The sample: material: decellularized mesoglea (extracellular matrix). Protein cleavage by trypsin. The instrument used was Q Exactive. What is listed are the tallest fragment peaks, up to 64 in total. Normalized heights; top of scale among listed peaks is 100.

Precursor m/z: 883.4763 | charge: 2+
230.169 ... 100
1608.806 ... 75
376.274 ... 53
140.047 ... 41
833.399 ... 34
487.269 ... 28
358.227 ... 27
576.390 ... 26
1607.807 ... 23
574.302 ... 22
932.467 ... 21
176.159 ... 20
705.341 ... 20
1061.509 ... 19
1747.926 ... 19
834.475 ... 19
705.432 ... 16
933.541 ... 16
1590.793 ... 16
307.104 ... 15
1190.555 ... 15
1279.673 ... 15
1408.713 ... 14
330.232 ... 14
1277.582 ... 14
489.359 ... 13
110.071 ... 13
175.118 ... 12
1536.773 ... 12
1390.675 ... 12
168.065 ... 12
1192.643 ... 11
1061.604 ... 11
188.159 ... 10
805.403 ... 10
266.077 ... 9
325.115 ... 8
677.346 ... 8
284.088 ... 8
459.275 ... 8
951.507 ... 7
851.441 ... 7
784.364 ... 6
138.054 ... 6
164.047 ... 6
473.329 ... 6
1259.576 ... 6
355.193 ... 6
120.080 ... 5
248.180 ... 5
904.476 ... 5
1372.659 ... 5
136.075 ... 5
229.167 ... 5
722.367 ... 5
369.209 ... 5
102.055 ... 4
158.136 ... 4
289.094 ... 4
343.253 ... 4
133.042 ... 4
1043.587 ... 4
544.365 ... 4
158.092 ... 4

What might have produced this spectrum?
  (tmt)-QESMQVEESLK(tmt) [high, 99%]

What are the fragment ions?
- y1, 376.274
- y2, 489.359
- y3, 576.390
- y4, 705.432
- y5, 834.475
- y6, 933.541
- y7, 1061.604
- y8, 1192.643
- y9, 1279.673
- y10, 1408.713
- b1, 358.227
- b2, 487.269
- b3, 574.302
- b4, 705.341
- b5, 833.399
- b6, 932.467
- b7, 1061.509
- b8, 1190.555
- b9, 1277.582
- b10, 1390.675
- y7-H2O, 1043.587
- b9-H2O, 1259.576
- b10-H2O, 1372.659
- a1, 330.232
- a2, 459.275
- a4, 677.346
- a5, 805.403
- a6, 904.476
- immonium E, 102.055
- whole tag, 230.169

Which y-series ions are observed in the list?
y1, y2, y3, y4, y5, y6, y7, y8, y9 and y10.

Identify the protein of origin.
GMP synthase (glutamine-hydrolyzing) (NEMVEDRAFT_v1g191624, A7SNA7), residues 286 to 296.

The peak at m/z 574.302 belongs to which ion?
The peak at m/z 574.302 is b3: the first 3 residues (QES), charge 1+.